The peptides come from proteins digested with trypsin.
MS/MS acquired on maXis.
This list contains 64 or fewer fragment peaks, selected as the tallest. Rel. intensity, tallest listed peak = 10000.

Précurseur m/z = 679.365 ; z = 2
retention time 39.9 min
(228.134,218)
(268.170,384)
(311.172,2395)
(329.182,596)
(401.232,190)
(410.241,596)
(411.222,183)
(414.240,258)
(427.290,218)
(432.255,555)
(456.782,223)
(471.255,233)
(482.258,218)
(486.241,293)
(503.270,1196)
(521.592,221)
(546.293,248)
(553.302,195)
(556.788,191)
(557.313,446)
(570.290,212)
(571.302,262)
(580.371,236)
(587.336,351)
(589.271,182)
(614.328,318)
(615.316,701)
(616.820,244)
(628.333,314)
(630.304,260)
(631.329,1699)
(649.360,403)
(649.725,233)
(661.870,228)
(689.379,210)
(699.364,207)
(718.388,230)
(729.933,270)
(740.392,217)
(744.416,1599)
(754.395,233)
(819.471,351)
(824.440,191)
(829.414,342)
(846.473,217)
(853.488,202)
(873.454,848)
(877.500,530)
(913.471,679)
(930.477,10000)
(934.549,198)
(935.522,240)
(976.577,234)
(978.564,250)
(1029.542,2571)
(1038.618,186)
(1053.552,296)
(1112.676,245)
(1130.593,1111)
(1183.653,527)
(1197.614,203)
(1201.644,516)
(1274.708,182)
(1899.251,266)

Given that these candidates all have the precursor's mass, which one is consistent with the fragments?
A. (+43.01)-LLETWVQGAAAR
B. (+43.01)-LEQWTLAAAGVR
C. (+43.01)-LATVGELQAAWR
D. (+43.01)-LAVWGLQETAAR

The peptide is (+43.01)-LATVGELQAAWR (C). Counting the matched b and y ions gives 2 for A, 1 for B, 10 for C and 3 for D.

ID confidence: good
Interpreted peaks: 228.134 (b2), 311.172 (b3-H2O), 329.182 (b3), 410.241 (b4-H2O), 486.241 (y4-NH3), 503.270 (y4), 556.788 (y10-H2O++), 631.329 (y5), 744.416 (y6), 873.454 (y7), 930.477 (y8), 1029.542 (y9), 1130.593 (y10), 1201.644 (y11)